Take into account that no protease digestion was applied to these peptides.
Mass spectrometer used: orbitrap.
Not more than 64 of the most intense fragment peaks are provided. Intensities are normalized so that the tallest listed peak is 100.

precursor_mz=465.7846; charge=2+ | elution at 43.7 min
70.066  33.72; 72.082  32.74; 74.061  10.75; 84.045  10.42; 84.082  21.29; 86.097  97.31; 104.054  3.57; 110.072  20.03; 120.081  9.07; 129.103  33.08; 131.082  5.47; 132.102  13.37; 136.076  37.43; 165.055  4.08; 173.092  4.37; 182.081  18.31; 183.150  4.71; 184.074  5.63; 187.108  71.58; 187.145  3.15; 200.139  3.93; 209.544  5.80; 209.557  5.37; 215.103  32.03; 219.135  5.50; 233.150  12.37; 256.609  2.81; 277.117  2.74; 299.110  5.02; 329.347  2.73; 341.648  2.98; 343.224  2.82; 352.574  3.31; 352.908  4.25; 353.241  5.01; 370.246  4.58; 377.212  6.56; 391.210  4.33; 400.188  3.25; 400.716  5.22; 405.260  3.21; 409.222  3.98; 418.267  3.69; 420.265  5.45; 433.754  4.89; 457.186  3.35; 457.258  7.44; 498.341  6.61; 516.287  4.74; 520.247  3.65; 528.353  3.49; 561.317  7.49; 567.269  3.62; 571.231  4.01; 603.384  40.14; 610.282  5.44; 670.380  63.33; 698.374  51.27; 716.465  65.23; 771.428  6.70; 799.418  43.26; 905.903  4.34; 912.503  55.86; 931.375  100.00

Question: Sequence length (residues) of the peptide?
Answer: 9 residues.

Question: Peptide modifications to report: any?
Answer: No.

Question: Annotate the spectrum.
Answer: V immonium = 72.08; K-NH3 immonium = 84.08; L/I immonium = 86.10; y1 = 132.10; a2 = 187.11; b2 = 215.10; y2 = 219.14; internal-IGKA = 370.25; y4 = 418.27; y5-H2O = 528.35; y6 = 603.38; y7 = 716.47

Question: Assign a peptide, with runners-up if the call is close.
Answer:
#1 DVIGKAKSL [probable]

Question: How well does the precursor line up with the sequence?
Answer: theoretical_mz=465.7846; error=+0.1 ppm.

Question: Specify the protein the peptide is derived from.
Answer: DnaJ homolog subfamily C member 2 (DNAJC2, Q99543), residues 498 to 506.

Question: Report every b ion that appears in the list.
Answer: b2.

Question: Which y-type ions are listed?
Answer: y1, y2, y4, y6 and y7.